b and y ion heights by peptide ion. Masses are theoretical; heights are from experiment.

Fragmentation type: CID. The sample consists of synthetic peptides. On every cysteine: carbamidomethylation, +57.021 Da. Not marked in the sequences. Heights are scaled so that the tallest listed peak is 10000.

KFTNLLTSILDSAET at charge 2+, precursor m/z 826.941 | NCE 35
BEGIN PEAKS
mz 320.145 ab 100 label y3
mz 377.218 ab 100 label b3
mz 407.177 ab 300 label y4
mz 491.261 ab 100 label b4
mz 509.800 ab 200 label b9++
mz 522.204 ab 700 label y5
mz 566.342 ab 200 label b10++
mz 604.345 ab 1300 label b5
mz 623.856 ab 200 label b11++
mz 635.288 ab 1899 label y6
mz 667.372 ab 700 label b12++
mz 702.890 ab 1100 label b13++
mz 717.429 ab 2400 label b6
mz 748.372 ab 1000 label y7
mz 767.412 ab 5298 label b14++
mz 818.477 ab 10000 label b7
mz 835.404 ab 300 label y8
mz 905.509 ab 1000 label b8
mz 936.452 ab 1400 label y9
mz 1018.593 ab 2800 label b9
mz 1049.536 ab 1000 label y10
mz 1131.677 ab 2400 label b10
mz 1162.620 ab 100 label y11
mz 1246.704 ab 1000 label b11
mz 1276.663 ab 200 label y12
mz 1333.736 ab 600 label b12
mz 1377.711 ab 100 label y13
mz 1404.773 ab 1400 label b13
END PEAKS

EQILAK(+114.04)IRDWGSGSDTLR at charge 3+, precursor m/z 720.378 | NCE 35
BEGIN PEAKS
mz 258.108 ab 600 label b2
mz 324.669 ab 1500 label y6++
mz 371.193 ab 600 label b3
mz 389.251 ab 700 label y3
mz 484.277 ab 200 label b4
mz 489.736 ab 400 label y9++
mz 504.278 ab 200 label y4
mz 533.822 ab 100 label b8++
mz 547.249 ab 100 label y10++
mz 555.314 ab 500 label b5
mz 591.310 ab 900 label y5
mz 625.300 ab 4199 label y11++
mz 648.331 ab 1400 label y6
mz 681.842 ab 6099 label y12++
mz 684.375 ab 600 label b10++
mz 735.363 ab 1600 label y7
mz 756.402 ab 200 label b12++
mz 784.913 ab 100 label b13++
mz 792.385 ab 2900 label y8
mz 797.452 ab 300 label b6
mz 802.911 ab 7500 label y13++
mz 838.429 ab 10000 label y14++
mz 885.942 ab 400 label b15++
mz 894.971 ab 7202 label y15++
mz 910.536 ab 200 label b7
mz 951.513 ab 8101 label y16++
mz 978.464 ab 800 label y9
mz 1093.491 ab 1000 label y10
END PEAKS

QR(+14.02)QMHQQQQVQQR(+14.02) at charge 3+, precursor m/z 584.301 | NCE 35
BEGIN PEAKS
mz 189.135 ab 800 label y1
mz 299.183 ab 600 label b2
mz 317.193 ab 1500 label y2
mz 336.693 ab 200 label y5++
mz 348.174 ab 1700 label b5++
mz 400.722 ab 400 label y6++
mz 412.203 ab 10000 label b6++
mz 427.241 ab 300 label b3
mz 445.252 ab 6499 label y3
mz 464.752 ab 500 label y7++
mz 476.233 ab 8901 label b7++
mz 528.781 ab 4099 label y8++
mz 540.262 ab 9302 label b8++
mz 544.320 ab 6001 label y4
mz 558.282 ab 3201 label b4
mz 597.310 ab 1600 label y9++
mz 604.291 ab 2800 label b9++
mz 653.825 ab 4800 label b10++
mz 662.831 ab 200 label y10++
mz 672.379 ab 5801 label y5
mz 695.341 ab 9199 label b5
mz 717.855 ab 1300 label b11++
mz 726.860 ab 400 label y11++
mz 800.437 ab 7798 label y6
mz 811.918 ab 200 label y12++
mz 823.399 ab 1200 label b6
mz 928.496 ab 5698 label y7
mz 951.458 ab 600 label b7
mz 1056.554 ab 800 label y8
END PEAKS

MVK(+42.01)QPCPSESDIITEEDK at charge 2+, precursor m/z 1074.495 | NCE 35
BEGIN PEAKS
mz 391.182 ab 100 label y3
mz 401.222 ab 1300 label b3
mz 520.225 ab 200 label y4
mz 529.280 ab 1100 label b4
mz 621.273 ab 1400 label y5
mz 681.817 ab 100 label y12++
mz 734.357 ab 900 label y6
mz 786.364 ab 700 label b6
mz 810.359 ab 800 label y14++
mz 847.441 ab 500 label y7
mz 874.388 ab 600 label y15++
mz 959.441 ab 2000 label y16++
mz 962.468 ab 200 label y8
mz 1049.500 ab 900 label y9
mz 1099.491 ab 300 label b9
mz 1178.542 ab 200 label y10
mz 1186.523 ab 200 label b10
mz 1301.550 ab 200 label b11
mz 1362.627 ab 2800 label y12
mz 1414.634 ab 700 label b12
mz 1522.658 ab 300 label y13
mz 1527.718 ab 1100 label b13
mz 1619.710 ab 10000 label y14
mz 1628.766 ab 200 label b14
mz 1747.769 ab 500 label y15
mz 1757.808 ab 300 label b15
END PEAKS

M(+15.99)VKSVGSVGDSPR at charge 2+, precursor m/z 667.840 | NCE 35
BEGIN PEAKS
mz 247.111 ab 800 label b2
mz 272.172 ab 400 label y2
mz 315.664 ab 200 label y6++
mz 359.204 ab 6602 label y3
mz 375.206 ab 900 label b3
mz 387.691 ab 200 label y8++
mz 462.238 ab 1100 label b4
mz 474.231 ab 500 label y4
mz 480.741 ab 400 label y10++
mz 531.252 ab 2400 label y5
mz 532.258 ab 400 label b11++
mz 544.788 ab 4199 label y11++
mz 561.307 ab 1801 label b5
mz 580.784 ab 100 label b12++
mz 594.323 ab 800 label y12++
mz 618.328 ab 900 label b6
mz 630.321 ab 1100 label y6
mz 705.360 ab 300 label b7
mz 717.353 ab 1200 label y7
mz 774.374 ab 7998 label y8
mz 804.428 ab 900 label b8
mz 861.450 ab 200 label b9
mz 873.442 ab 3501 label y9
mz 960.474 ab 10000 label y10
mz 976.477 ab 5601 label b10
mz 1063.509 ab 300 label b11
mz 1088.569 ab 2200 label y11
mz 1160.562 ab 200 label b12
END PEAKS

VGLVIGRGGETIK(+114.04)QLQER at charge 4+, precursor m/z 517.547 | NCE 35
BEGIN PEAKS
mz 157.097 ab 100 label b2
mz 270.181 ab 800 label b3
mz 304.162 ab 200 label y2
mz 369.250 ab 600 label b4
mz 432.220 ab 400 label y3
mz 458.254 ab 600 label y6++
mz 465.609 ab 200 label b13+++
mz 482.334 ab 400 label b5
mz 508.295 ab 300 label b14+++
mz 529.285 ab 1300 label y13+++
mz 545.304 ab 400 label y4
mz 545.990 ab 100 label b15+++
mz 565.320 ab 200 label y8++
mz 566.980 ab 8501 label y14+++
mz 576.840 ab 200 label b12++
mz 588.676 ab 100 label b16+++
mz 600.003 ab 7900 label y15+++
mz 631.690 ab 200 label b17+++
mz 637.697 ab 6099 label y16+++
mz 656.704 ab 10000 label y17+++
mz 673.363 ab 600 label y5
mz 686.863 ab 100 label y11++
mz 793.424 ab 200 label y13++
mz 849.966 ab 300 label y14++
mz 915.501 ab 100 label y6
END PEAKS

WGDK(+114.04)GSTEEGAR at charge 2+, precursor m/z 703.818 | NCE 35
BEGIN PEAKS
mz 244.108 ab 1200 label b2
mz 246.156 ab 500 label y2
mz 303.178 ab 1400 label y3
mz 359.135 ab 600 label b3
mz 373.167 ab 400 label b6++
mz 432.220 ab 10000 label y4
mz 488.212 ab 200 label b8++
mz 524.755 ab 2900 label y9++
mz 561.263 ab 3201 label y5
mz 581.244 ab 3201 label b10++
mz 582.268 ab 2900 label y10++
mz 601.273 ab 3301 label b4
mz 610.779 ab 4299 label y11++
mz 616.763 ab 700 label b11++
mz 658.294 ab 1400 label b5
mz 662.310 ab 2500 label y6
mz 745.326 ab 700 label b6
mz 749.342 ab 2200 label y7
mz 806.364 ab 8701 label y8
mz 846.374 ab 900 label b7
mz 975.417 ab 2500 label b8
mz 1048.502 ab 1200 label y9
mz 1104.459 ab 800 label b9
mz 1161.481 ab 1700 label b10
mz 1163.529 ab 2500 label y10
mz 1220.550 ab 500 label y11
mz 1232.518 ab 1400 label b11
END PEAKS

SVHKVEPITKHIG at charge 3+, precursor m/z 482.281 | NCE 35
BEGIN PEAKS
mz 187.108 ab 423 label b2
mz 189.123 ab 564 label y2
mz 278.166 ab 282 label y5++
mz 324.167 ab 704 label b3
mz 326.182 ab 1127 label y3
mz 340.690 ab 986 label b6++
mz 383.235 ab 8026 label y7++
mz 389.216 ab 1268 label b7++
mz 445.758 ab 3521 label b8++
mz 447.756 ab 3380 label y8++
mz 452.262 ab 564 label b4
mz 454.277 ab 986 label y4
mz 496.282 ab 141 label b9++
mz 497.290 ab 704 label y9++
mz 551.330 ab 423 label b5
mz 555.325 ab 2957 label y5
mz 560.330 ab 423 label b10++
mz 561.338 ab 3380 label y10++
mz 628.859 ab 704 label b11++
mz 629.867 ab 10000 label y11++
mz 668.409 ab 564 label y6
mz 680.373 ab 2957 label b6
mz 765.462 ab 1268 label y7
mz 993.573 ab 141 label y9
END PEAKS

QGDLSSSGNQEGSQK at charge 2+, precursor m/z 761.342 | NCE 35
BEGIN PEAKS
mz 275.171 ab 100 label y2
mz 301.114 ab 1400 label b3
mz 362.203 ab 1000 label y3
mz 395.688 ab 500 label y7++
mz 414.198 ab 1000 label b4
mz 419.225 ab 3000 label y4
mz 467.715 ab 300 label y9++
mz 501.230 ab 900 label b5
mz 511.231 ab 300 label y10++
mz 548.267 ab 2200 label y5
mz 588.262 ab 500 label b6
mz 611.289 ab 900 label y12++
mz 668.802 ab 900 label y13++
mz 675.294 ab 700 label b7
mz 676.326 ab 1700 label y6
mz 697.313 ab 800 label y14++
mz 732.316 ab 100 label b8
mz 790.369 ab 1500 label y7
mz 847.390 ab 4800 label y8
mz 934.422 ab 5298 label y9
mz 974.417 ab 800 label b10
mz 1021.454 ab 10000 label y10
mz 1103.460 ab 600 label b11
mz 1108.487 ab 6201 label y11
mz 1221.571 ab 1500 label y12
mz 1247.513 ab 200 label b13
mz 1336.598 ab 200 label y13
mz 1375.572 ab 600 label b14
END PEAKS

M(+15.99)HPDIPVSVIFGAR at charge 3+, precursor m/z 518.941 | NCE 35
BEGIN PEAKS
mz 175.119 ab 200 label y1
mz 246.156 ab 500 label y2
mz 282.169 ab 1000 label y5++
mz 303.178 ab 5898 label y3
mz 331.703 ab 500 label y6++
mz 354.163 ab 1700 label b6++
mz 375.219 ab 1200 label y7++
mz 403.697 ab 1100 label b7++
mz 447.213 ab 800 label b8++
mz 450.246 ab 10000 label y4
mz 473.279 ab 1000 label y9++
mz 497.181 ab 4299 label b4
mz 553.289 ab 7998 label b10++
mz 563.330 ab 5698 label y5
mz 610.265 ab 800 label b5
mz 626.823 ab 8701 label b11++
mz 635.861 ab 200 label y12++
mz 655.334 ab 1500 label b12++
mz 662.398 ab 700 label y6
mz 690.853 ab 500 label b13++
mz 749.430 ab 1700 label y7
mz 806.387 ab 1200 label b7
mz 848.499 ab 100 label y8
mz 893.419 ab 600 label b8
mz 992.487 ab 1700 label b9
mz 1105.571 ab 100 label b10
END PEAKS

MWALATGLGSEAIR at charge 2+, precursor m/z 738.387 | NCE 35
BEGIN PEAKS
mz 318.127 ab 100 label b2
mz 389.164 ab 300 label b3
mz 488.283 ab 100 label y4
mz 502.248 ab 200 label b4
mz 573.285 ab 200 label b5
mz 575.315 ab 300 label y5
mz 632.336 ab 10000 label y6
mz 672.867 ab 100 label y13++
mz 674.333 ab 200 label b6
mz 745.420 ab 1300 label y7
mz 802.442 ab 500 label y8
mz 844.439 ab 2400 label b8
mz 903.489 ab 600 label y9
mz 974.527 ab 400 label y10
mz 988.492 ab 100 label b10
mz 1087.611 ab 100 label y11
mz 1158.648 ab 200 label y12
END PEAKS

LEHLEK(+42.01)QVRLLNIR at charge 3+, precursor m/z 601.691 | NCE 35
BEGIN PEAKS
mz 243.134 ab 294 label b2
mz 380.193 ab 1764 label b3
mz 392.761 ab 294 label y6++
mz 442.295 ab 294 label y7++
mz 493.277 ab 882 label b4
mz 506.325 ab 588 label y8++
mz 515.330 ab 882 label y4
mz 588.330 ab 294 label b9++
mz 591.378 ab 2940 label y9++
mz 622.320 ab 588 label b5
mz 628.414 ab 294 label y5
mz 644.872 ab 294 label b10++
mz 655.899 ab 7940 label y10++
mz 701.414 ab 294 label b11++
mz 712.441 ab 10000 label y11++
mz 758.436 ab 588 label b12++
mz 780.970 ab 7351 label y12++
mz 792.425 ab 294 label b6
mz 814.978 ab 294 label b13++
mz 845.492 ab 588 label y13++
END PEAKS

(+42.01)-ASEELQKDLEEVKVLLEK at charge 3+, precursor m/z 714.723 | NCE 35
BEGIN PEAKS
mz 201.087 ab 143 label b2
mz 276.155 ab 1143 label y2
mz 301.200 ab 143 label y5++
mz 330.130 ab 1714 label b3
mz 365.247 ab 857 label y6++
mz 389.239 ab 2429 label y3
mz 414.781 ab 3713 label y7++
mz 459.172 ab 5000 label b4
mz 472.222 ab 857 label b8++
mz 479.303 ab 1143 label y8++
mz 502.324 ab 3713 label y4
mz 528.764 ab 714 label b9++
mz 543.824 ab 2000 label y9++
mz 572.256 ab 2713 label b5
mz 593.285 ab 1000 label b10++
mz 600.366 ab 8710 label y10++
mz 601.392 ab 10000 label y5
mz 657.807 ab 2999 label b11++
mz 700.315 ab 1714 label b6
mz 721.927 ab 1286 label y12++
mz 729.487 ab 6140 label y6
mz 771.388 ab 286 label b13++
mz 785.956 ab 2999 label y13++
mz 820.923 ab 2571 label b14++
mz 828.555 ab 5286 label y7
mz 842.498 ab 10000 label y14++
mz 877.465 ab 1857 label b15++
mz 907.019 ab 7713 label y15++
mz 934.007 ab 571 label b16++
mz 943.437 ab 9854 label b8
mz 957.598 ab 4285 label y8
mz 971.541 ab 2856 label y16++
mz 998.528 ab 2286 label b17++
mz 1015.057 ab 3856 label y17++
mz 1056.521 ab 2856 label b9
mz 1086.641 ab 2143 label y9
mz 1185.563 ab 2429 label b10
mz 1199.725 ab 571 label y10
mz 1314.751 ab 2571 label y11
mz 1413.674 ab 2429 label b12
mz 1442.846 ab 286 label y12
mz 1541.769 ab 143 label b13
END PEAKS

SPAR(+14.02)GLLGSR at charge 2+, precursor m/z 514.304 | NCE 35
BEGIN PEAKS
mz 175.119 ab 2500 label y1
mz 185.092 ab 700 label b2
mz 242.137 ab 100 label b5++
mz 256.129 ab 1500 label b3
mz 262.151 ab 300 label y2
mz 273.174 ab 100 label y5++
mz 298.679 ab 200 label b6++
mz 301.685 ab 2100 label y6++
mz 319.172 ab 1500 label y3
mz 355.221 ab 300 label b7++
mz 383.732 ab 700 label b8++
mz 386.743 ab 600 label y7++
mz 422.262 ab 1500 label y8++
mz 426.246 ab 1300 label b4
mz 427.248 ab 1300 label b9++
mz 432.257 ab 2200 label y4
mz 470.788 ab 1300 label y9++
mz 483.267 ab 1899 label b5
mz 545.341 ab 900 label y5
mz 596.352 ab 1801 label b6
mz 602.362 ab 10000 label y6
mz 709.436 ab 4700 label b7
mz 766.457 ab 2600 label b8
mz 772.479 ab 200 label y7
mz 853.489 ab 4299 label b9
END PEAKS